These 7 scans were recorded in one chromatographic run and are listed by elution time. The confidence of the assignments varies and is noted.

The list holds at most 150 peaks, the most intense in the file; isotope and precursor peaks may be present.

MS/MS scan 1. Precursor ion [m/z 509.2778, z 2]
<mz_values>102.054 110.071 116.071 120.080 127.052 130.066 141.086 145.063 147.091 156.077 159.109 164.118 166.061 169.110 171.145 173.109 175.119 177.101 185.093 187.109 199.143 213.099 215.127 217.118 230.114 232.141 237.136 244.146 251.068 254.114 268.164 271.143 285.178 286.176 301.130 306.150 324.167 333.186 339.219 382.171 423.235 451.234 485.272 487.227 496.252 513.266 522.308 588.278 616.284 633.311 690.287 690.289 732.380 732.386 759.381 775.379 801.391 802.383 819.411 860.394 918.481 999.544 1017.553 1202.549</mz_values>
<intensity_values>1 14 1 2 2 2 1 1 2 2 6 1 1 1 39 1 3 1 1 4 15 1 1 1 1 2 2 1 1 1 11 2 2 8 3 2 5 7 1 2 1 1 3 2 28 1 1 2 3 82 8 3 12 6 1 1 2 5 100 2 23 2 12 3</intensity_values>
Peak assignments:
ion	m/z
y1 +R	175.119
y2 +G	232.141
y3 +T	333.186
y4 +Y	496.252
y5 +H	633.311
y6 +V	732.380
y7 +S	819.411
y8 +V	918.481
b2 +VV	199.143
b3 +S	286.176
b5 +VH	522.308
y5-NH3	616.284
y7-NH3	802.383
y8-NH3²⁺	451.234
b3-H2O	268.164
p	1017.553
int(VS)	187.109
int(VH)	237.136
int(HY)	301.130
int(SVH)	324.167
int(VSVH)	423.235
int(SVHY)	487.227
imm. H	110.071
Likeliest peptide: VVSVHYTGR
Confidence: high, 99%
Other contenders: none found
Chemical formula: C45H72N14O13; Calculated monoisotopic mass: 1016.5403 Da; Share of listed intensity explained: 75%; Precursor neutral mass: 1016.541 Da; Termini: one end was not made by the enzyme

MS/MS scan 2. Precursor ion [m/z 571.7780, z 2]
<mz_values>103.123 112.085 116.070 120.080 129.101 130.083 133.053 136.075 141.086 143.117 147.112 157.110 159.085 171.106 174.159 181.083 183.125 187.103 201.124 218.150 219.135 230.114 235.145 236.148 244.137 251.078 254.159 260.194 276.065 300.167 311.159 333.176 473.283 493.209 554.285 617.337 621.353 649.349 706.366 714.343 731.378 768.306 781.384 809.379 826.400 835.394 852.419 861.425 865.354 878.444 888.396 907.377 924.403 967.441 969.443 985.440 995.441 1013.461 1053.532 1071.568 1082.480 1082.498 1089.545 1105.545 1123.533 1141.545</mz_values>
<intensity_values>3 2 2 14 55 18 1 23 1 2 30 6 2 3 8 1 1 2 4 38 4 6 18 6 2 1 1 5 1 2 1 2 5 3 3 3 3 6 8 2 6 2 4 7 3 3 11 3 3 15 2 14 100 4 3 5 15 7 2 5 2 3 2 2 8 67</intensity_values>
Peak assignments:
ion	m/z
y1 +K	147.112
y2 +A	218.150
y3 +D	333.176
y5 +GC	493.209
y8 +TFF	888.396
y9 +P	985.440
b2 +RP	254.159
b5 +TFF	649.349
b6 +G	706.366
b7 +C	809.379
b8 +D	924.403
b9 +A	995.441
y1-H2O	129.101
y2-NH3	201.124
y9-H2O	967.441
b8-NH3	907.377
a5	621.353
a7	781.384
p	1141.545
int(GCD)	276.065
imm. F	120.080
Likeliest peptide: RPTFFGCDAK at M+1
Confidence: high, 99%
Other contenders: none found
Chemical formula: C51H76N14O14S; Calculated monoisotopic mass: 1140.5386 Da; Share of listed intensity explained: 64%; Precursor neutral mass: 1141.541 Da (M+1 peak)

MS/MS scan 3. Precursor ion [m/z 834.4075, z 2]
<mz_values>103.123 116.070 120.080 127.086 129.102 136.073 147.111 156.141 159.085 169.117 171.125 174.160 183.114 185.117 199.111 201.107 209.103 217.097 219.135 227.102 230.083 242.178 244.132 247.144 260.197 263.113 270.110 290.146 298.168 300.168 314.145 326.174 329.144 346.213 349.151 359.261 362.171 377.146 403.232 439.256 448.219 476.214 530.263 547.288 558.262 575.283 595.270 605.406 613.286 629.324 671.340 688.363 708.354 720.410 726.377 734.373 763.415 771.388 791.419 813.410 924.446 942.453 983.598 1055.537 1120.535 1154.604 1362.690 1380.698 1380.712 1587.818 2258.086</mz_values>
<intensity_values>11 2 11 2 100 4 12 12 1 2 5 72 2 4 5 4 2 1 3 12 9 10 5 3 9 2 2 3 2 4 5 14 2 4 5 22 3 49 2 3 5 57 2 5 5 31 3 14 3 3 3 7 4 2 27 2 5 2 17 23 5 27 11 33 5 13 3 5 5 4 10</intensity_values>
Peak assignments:
ion	m/z
y1 +K	147.111
y2 +L	260.197
y3 +V	359.261
y6 +YTC	726.377
b2 +FV	247.144
b3 +D	362.171
y1-H2O	129.102
y8-H2O	924.446
imm. F	120.080
imm. Y	136.073
Likeliest peptide: FVDM[+15.9949]ITCLYTCVLK at M+3
Confidence: very low, 25%
Other contenders: something unlisted [medium, 75%]
Precursor neutral mass: 1666.800 Da (M+3 peak)

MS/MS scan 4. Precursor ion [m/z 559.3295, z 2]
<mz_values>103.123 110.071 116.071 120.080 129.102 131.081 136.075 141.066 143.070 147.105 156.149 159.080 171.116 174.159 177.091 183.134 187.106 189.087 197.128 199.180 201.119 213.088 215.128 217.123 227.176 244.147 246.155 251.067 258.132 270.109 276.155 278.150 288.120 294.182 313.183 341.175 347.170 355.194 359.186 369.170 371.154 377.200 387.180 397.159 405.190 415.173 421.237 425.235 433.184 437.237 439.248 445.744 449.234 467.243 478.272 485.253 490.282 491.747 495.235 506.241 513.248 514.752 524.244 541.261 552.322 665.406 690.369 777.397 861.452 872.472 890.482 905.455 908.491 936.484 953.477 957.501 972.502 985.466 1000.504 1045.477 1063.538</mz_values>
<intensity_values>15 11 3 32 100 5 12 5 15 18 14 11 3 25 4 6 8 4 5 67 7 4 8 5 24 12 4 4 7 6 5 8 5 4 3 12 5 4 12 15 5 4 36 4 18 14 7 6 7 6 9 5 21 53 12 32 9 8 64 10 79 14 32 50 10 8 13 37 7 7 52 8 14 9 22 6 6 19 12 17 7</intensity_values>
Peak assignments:
ion	m/z
y2 +EK	276.155
y4 +TI	490.282
y6 +AE	690.369
y7 +S	777.397
y8 +L	890.482
y8²⁺	445.744
b2 +LI	227.176
y1-H2O	129.102
y8-H2O	872.472
y8-NH3²⁺	437.237
a2	199.180
Likeliest peptide: LILSAETIEK at M+1
Confidence: high, 99%
Other contenders: none found
Chemical formula: C50H89N11O17; Calculated monoisotopic mass: 1115.6438 Da; Share of listed intensity explained: 25%; Precursor neutral mass: 1116.644 Da (M+1 peak)

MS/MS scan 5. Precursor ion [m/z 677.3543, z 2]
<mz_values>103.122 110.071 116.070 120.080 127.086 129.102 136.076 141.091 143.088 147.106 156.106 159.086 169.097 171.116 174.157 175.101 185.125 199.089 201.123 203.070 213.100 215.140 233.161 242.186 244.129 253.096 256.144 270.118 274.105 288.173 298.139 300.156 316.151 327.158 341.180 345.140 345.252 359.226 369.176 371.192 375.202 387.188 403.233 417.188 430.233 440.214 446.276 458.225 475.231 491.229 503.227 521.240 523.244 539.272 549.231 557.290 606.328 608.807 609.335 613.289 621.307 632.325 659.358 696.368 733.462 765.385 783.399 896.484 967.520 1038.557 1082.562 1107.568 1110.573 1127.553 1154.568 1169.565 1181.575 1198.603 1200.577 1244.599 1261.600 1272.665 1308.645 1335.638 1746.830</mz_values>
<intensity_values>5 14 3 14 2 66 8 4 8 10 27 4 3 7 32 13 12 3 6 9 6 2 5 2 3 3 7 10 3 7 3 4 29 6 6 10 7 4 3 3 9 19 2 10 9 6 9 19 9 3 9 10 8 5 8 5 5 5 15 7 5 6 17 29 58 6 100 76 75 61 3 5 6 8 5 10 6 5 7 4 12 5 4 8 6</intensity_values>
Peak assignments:
ion	m/z
y4	446.276
y5 +Y	609.335
y6 +S	696.368
y7 +S	783.399
y8 +L	896.484
y9 +A	967.520
y10 +A	1038.557
b3 +SDI	316.151
b4 +A	387.188
b5 +A	458.225
y7-H2O	765.385
b3-H2O	298.139
b4-H2O	369.176
b5-H2O	440.214
a5	430.233
int(LS)	201.123
int(TI)	215.140
int(DIA)	300.156
int(DIAA)	371.192
imm. Y	136.076
Likeliest peptide: SDIAALSSYGTIR
Confidence: high, 99%
Other contenders: none found
Chemical formula: C58H96N16O21; Calculated monoisotopic mass: 1352.6936 Da; Share of listed intensity explained: 45%; Precursor neutral mass: 1352.694 Da; Termini: one end was not made by the enzyme

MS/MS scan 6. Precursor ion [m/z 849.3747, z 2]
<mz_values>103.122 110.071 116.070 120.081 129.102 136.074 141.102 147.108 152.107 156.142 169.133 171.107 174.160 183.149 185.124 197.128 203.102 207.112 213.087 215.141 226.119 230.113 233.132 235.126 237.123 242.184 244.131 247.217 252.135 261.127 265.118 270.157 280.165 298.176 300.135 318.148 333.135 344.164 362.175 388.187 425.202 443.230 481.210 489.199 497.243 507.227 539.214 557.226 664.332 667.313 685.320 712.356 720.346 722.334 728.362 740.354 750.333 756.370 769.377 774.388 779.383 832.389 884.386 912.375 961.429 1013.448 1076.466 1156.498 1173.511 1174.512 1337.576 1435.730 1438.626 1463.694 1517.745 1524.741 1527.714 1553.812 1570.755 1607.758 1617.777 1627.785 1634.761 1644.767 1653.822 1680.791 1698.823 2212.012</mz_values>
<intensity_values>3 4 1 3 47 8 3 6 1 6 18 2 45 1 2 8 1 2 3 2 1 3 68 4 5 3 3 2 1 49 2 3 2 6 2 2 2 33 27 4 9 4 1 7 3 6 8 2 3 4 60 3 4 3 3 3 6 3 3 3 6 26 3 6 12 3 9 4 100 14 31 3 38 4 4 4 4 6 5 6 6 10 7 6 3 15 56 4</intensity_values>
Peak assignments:
ion	m/z
y3 +YDK	425.202
y5 +PY	685.320
y6 +F	832.389
y7 +E	961.429
y8 +D	1076.466
y9 +P	1173.511
b2 +M[+15.9949]I	261.127
b3 +T	362.175
y1-H2O	129.102
y2-H2O	244.131
y5-H2O	667.313
b2-CH4SO	197.128
b3-CH4SO	298.176
b3-H2O	344.164
b4-H2O	507.227
a2	233.132
int(PD)	213.087
int(IT)	215.141
int(TY-CO)	237.123
int(TY)	265.118
int(PDEF)	489.199
int(PYYD)	539.214
imm. F	120.081
imm. Y	136.074
y9 M+1	1174.512
Likeliest peptide: M[+15.9949]ITYPDEFPYYDK
Confidence: high, 99%
Other contenders: none found
Chemical formula: C80H108N14O25S; Calculated monoisotopic mass: 1696.7331 Da; Share of listed intensity explained: 56%; Precursor neutral mass: 1696.735 Da; Termini: one end was not made by the enzyme

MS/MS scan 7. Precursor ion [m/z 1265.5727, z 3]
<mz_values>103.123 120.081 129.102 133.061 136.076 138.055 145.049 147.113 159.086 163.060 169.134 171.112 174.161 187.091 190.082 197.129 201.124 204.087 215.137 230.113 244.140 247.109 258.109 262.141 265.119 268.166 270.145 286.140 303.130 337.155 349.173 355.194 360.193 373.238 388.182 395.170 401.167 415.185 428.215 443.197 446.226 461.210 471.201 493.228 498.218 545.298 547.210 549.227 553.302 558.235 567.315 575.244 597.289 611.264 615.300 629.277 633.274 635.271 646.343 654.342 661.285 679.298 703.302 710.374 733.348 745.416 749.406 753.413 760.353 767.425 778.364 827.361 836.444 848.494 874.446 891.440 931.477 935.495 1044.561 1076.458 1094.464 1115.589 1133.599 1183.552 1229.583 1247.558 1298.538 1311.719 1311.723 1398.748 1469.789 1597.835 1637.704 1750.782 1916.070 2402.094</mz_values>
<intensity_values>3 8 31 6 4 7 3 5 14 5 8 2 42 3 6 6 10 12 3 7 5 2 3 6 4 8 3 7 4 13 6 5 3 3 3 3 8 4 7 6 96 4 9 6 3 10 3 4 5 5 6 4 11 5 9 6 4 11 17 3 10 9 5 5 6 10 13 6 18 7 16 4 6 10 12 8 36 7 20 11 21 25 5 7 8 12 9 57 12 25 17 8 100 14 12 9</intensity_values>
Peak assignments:
ion	m/z
y1 +K	147.113
y2 +D	262.141
y3 +S	349.173
y4 +P	446.226
y5 +V	545.298
y6 +T	646.343
y7 +V	745.416
y8 +E	874.446
y9 +G	931.477
y10 +L	1044.561
y11 +A	1115.589
y13 +PV	1311.719
y14 +S	1398.748
y15 +A	1469.789
y17 +GA	1597.835
b4	303.130
y1-H2O	129.102
y4-H2O	428.215
b5-H2O	471.201
b6-H2O	558.235
b7-H2O	629.277
int(TGA)	230.113
int(PVA)	268.166
int(GEV)	286.140
int(PVALGE)	567.315
imm. F	120.081
imm. Y	136.076
Likeliest peptide: GSGTWSACFGNSISYCDSDGVTGAASPVALGEVTVPSDK at M+2
Confidence: medium, 70%
Other contenders: GSGTWSACFGN[+0.9840]SISYCDSDGVTGAASPVALGEVTVPSDK at M+1 [very low, 15%]
Precursor neutral mass: 3793.696 Da (M+2 peak)

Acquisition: The proteins were cleaved with trypsin.